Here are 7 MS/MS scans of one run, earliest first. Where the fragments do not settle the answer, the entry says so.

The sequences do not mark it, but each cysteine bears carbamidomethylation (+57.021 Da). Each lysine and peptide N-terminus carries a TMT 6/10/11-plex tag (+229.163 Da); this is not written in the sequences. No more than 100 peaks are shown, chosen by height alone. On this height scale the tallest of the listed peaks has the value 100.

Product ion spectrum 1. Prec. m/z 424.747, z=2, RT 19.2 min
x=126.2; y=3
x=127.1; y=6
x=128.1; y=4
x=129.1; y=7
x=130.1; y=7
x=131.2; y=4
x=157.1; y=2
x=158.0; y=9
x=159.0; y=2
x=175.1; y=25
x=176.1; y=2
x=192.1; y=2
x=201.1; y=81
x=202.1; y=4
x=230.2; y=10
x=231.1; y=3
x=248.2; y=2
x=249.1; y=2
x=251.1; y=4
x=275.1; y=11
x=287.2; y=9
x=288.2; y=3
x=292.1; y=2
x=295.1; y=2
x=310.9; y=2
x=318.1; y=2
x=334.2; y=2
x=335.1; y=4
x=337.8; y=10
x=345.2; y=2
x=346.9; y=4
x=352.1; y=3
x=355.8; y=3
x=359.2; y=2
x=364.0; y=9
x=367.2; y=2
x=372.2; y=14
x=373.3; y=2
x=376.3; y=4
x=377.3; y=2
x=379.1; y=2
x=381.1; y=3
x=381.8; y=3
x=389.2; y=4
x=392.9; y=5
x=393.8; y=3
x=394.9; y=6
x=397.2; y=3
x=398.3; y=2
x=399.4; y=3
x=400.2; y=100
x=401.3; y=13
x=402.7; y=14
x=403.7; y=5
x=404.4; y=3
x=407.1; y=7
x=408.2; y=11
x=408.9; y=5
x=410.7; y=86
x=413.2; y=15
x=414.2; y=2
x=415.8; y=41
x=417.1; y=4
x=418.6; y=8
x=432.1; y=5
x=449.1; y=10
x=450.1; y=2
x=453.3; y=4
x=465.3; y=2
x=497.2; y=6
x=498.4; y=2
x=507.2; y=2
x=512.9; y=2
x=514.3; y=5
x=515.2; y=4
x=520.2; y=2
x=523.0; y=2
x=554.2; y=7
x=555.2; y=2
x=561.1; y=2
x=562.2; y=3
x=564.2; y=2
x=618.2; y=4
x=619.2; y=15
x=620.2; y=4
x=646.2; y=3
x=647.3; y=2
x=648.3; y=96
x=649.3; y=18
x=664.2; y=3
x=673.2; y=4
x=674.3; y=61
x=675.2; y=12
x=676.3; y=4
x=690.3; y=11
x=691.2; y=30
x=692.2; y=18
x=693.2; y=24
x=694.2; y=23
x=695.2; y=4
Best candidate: no confident match

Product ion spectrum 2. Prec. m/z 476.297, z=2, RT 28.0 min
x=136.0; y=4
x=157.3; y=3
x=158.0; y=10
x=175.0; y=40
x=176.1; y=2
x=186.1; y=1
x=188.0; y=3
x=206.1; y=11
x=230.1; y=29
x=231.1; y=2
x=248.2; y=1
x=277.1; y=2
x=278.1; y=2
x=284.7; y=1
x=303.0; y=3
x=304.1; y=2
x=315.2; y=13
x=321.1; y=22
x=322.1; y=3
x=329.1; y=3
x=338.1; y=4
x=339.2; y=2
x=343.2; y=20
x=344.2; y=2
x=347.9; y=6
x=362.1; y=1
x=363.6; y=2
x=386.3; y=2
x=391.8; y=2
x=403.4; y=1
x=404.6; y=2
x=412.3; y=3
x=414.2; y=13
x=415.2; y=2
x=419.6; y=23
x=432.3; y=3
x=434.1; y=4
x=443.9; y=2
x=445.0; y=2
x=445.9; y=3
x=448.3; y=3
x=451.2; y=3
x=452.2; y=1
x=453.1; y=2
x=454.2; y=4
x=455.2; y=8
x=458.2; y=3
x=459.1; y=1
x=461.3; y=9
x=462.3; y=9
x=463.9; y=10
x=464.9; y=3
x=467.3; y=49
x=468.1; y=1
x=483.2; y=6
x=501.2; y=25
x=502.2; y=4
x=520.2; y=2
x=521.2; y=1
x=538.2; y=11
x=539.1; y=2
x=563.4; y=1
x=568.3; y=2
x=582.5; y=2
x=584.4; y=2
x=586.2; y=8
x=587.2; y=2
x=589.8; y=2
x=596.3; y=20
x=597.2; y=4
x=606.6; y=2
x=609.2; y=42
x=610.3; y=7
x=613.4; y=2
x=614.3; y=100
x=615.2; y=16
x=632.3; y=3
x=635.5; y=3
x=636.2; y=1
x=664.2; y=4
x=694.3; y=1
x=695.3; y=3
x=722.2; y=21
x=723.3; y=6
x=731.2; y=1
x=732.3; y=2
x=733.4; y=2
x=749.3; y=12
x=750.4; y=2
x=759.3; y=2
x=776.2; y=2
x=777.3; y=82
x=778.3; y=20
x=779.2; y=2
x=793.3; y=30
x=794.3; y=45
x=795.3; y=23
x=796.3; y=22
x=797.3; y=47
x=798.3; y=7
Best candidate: no reliable match

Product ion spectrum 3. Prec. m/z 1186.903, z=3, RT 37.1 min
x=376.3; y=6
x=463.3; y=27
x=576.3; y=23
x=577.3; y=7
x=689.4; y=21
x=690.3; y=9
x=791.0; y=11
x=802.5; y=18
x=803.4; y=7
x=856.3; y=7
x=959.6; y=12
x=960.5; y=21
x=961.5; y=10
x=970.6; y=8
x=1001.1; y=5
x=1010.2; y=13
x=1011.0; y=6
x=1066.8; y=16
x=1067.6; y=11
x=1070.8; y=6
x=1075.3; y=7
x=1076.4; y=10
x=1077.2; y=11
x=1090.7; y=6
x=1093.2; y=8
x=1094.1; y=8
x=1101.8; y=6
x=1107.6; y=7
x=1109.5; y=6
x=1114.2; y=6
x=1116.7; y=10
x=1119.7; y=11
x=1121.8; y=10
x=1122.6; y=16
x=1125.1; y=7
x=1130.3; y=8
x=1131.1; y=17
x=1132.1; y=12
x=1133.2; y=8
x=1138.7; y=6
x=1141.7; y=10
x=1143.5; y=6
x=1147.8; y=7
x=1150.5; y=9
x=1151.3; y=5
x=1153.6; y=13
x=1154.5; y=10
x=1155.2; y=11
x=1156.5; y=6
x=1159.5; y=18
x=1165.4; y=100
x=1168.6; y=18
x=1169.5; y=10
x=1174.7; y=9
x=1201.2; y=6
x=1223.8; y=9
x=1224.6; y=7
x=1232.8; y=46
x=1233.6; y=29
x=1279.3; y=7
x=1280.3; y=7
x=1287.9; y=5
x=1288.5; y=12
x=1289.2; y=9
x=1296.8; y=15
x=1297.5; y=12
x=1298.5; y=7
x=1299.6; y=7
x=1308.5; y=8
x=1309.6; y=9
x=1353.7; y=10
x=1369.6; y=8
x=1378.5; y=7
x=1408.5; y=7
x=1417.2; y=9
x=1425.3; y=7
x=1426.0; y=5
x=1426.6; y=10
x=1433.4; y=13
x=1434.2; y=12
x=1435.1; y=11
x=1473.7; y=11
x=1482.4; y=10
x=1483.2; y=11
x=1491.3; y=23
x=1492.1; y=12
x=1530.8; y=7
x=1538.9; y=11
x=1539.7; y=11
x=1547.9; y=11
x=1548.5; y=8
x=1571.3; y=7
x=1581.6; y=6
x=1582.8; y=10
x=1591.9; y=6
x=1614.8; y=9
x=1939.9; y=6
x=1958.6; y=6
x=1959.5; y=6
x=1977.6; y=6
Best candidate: none found

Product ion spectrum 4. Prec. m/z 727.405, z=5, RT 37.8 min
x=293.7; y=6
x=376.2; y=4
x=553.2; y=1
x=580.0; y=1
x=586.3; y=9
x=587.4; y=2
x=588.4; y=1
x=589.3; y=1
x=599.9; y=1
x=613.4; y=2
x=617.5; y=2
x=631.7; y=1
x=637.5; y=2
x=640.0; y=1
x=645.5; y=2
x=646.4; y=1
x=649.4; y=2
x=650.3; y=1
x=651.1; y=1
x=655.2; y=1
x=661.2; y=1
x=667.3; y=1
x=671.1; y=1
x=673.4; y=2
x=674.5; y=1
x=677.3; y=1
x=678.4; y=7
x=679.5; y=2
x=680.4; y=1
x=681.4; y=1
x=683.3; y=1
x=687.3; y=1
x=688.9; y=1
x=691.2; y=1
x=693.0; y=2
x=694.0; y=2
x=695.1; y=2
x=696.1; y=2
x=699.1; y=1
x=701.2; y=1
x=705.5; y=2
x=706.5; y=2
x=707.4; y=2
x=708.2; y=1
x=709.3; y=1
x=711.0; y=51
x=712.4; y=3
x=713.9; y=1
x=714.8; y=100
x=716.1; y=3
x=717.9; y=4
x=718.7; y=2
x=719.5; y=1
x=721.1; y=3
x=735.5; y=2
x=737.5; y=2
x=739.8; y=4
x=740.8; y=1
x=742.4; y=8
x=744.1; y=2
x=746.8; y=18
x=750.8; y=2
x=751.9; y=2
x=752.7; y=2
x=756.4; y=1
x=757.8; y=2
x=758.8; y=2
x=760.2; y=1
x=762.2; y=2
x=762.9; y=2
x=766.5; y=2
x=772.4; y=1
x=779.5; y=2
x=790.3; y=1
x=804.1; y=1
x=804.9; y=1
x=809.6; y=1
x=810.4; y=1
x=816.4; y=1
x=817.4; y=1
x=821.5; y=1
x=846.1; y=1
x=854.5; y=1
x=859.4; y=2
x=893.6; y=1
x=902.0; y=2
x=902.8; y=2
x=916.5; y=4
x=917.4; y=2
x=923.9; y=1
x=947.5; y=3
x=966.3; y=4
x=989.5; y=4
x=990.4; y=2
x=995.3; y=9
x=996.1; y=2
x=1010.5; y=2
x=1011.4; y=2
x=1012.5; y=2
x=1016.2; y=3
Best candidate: none found

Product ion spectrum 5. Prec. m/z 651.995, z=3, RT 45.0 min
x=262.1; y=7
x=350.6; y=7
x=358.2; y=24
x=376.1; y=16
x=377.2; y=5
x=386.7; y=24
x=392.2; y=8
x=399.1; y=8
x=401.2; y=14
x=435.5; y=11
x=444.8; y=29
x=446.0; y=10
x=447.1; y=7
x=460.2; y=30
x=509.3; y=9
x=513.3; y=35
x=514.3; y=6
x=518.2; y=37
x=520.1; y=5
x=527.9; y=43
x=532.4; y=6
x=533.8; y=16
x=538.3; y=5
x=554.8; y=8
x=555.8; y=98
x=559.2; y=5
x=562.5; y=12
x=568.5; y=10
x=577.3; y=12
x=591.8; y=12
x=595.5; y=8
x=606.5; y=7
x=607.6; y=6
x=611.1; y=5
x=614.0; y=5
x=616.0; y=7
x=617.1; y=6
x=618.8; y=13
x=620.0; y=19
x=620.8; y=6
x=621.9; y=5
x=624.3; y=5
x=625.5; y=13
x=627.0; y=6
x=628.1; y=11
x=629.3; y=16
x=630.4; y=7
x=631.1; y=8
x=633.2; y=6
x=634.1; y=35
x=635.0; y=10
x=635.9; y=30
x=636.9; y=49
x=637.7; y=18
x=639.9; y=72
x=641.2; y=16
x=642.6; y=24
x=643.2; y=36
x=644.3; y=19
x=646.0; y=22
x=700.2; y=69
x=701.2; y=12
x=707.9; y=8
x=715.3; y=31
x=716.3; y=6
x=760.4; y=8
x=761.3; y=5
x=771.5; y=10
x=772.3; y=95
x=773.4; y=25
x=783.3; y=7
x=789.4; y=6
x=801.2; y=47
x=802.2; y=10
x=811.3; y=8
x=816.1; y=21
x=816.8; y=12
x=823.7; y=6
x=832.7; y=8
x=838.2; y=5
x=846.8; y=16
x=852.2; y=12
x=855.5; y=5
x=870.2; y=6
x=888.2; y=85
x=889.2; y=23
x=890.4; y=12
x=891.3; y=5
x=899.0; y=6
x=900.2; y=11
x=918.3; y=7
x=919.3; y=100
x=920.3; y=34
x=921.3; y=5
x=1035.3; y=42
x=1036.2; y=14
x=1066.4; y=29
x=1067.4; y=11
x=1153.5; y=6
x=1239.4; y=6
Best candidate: no peptide assigned

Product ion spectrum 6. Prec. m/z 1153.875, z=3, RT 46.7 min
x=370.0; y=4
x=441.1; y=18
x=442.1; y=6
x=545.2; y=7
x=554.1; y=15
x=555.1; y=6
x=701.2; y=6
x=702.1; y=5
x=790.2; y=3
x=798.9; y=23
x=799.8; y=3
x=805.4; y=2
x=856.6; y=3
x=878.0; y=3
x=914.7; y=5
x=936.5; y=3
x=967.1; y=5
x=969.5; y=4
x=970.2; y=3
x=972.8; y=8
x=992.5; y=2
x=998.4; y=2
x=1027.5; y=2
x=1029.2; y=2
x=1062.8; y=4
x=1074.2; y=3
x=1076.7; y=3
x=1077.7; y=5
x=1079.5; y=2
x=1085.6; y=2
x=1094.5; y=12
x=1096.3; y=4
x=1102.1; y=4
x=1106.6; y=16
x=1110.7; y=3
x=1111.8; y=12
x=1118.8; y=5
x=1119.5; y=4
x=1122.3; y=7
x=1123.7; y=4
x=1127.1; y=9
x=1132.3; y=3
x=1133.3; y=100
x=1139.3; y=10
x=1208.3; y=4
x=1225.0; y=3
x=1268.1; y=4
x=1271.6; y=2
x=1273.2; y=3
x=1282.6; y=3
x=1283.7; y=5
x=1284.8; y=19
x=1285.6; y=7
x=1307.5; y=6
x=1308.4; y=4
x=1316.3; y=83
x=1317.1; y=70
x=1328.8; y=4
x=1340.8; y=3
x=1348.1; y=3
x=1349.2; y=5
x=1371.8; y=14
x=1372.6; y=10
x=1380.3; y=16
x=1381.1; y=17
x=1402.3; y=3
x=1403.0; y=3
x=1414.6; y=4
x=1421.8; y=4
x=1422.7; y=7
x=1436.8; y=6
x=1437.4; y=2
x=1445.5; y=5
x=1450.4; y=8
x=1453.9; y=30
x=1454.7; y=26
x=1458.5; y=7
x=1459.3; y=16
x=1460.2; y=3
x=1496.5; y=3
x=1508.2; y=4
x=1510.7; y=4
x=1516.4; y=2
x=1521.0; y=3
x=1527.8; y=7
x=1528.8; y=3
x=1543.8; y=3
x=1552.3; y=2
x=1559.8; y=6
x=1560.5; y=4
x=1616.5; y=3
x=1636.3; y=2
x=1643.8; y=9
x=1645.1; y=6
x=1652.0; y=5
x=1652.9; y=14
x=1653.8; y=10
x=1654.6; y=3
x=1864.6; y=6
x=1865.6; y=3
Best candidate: unknown

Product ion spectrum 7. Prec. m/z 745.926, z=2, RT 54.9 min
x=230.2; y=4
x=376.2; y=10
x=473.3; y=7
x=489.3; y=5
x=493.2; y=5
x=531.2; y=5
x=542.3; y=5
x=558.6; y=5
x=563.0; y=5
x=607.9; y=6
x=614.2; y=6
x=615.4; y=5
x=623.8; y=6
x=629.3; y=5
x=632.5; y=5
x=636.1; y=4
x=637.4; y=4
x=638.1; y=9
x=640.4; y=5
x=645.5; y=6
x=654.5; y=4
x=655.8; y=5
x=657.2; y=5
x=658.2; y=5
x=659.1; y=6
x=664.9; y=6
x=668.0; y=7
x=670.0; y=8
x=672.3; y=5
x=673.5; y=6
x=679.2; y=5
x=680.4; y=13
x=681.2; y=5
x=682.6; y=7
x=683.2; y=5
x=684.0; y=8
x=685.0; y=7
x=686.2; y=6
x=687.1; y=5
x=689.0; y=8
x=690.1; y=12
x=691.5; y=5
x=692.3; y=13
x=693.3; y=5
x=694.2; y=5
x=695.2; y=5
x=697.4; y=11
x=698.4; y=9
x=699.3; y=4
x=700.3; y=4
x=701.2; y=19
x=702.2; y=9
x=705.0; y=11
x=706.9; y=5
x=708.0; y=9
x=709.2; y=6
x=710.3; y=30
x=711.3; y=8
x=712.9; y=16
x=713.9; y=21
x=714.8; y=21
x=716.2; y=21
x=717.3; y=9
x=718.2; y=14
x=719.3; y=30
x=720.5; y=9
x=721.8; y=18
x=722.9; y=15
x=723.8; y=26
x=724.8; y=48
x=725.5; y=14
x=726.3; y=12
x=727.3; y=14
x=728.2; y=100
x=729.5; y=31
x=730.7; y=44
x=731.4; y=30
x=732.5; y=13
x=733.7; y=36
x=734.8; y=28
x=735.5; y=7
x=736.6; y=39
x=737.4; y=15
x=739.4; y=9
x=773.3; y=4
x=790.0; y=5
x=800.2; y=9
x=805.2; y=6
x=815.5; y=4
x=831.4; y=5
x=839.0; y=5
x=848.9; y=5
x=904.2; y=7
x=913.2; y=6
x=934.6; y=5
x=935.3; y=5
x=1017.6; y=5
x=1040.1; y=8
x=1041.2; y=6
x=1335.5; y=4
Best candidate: unknown

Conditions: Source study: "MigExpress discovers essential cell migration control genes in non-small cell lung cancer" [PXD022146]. Sampled organism(s): Homo sapiens. Proteins were digested with trypsin. The instrument in this experiment was Orbitrap Fusion Lumos; ions were fragmented by CID. MS2 resolution: low (0.5 m/z tolerance).